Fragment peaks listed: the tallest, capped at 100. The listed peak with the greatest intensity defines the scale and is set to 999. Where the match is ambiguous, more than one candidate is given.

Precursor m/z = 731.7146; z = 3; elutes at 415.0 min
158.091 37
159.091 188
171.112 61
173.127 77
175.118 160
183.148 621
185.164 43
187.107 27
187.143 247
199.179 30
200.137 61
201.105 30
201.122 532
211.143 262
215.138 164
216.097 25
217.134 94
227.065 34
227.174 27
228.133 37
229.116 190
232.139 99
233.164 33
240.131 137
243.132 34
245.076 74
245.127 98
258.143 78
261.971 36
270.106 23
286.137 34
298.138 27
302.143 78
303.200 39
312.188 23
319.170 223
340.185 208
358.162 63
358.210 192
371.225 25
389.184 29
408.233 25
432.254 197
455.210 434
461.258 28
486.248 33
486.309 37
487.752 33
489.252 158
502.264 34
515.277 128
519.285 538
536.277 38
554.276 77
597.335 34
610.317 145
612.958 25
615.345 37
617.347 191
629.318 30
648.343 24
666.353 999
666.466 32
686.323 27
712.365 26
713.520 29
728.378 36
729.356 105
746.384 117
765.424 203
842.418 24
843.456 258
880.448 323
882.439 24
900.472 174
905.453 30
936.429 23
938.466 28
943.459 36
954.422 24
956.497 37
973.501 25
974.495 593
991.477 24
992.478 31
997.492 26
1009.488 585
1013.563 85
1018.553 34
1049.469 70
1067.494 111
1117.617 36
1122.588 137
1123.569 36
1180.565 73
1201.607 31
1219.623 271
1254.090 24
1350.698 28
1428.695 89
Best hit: unassigned

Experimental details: Biological source: Trichoplax sp. H2. enzyme=trypsin. Acquisition details: instrument Q Exactive, fragmentation HCD.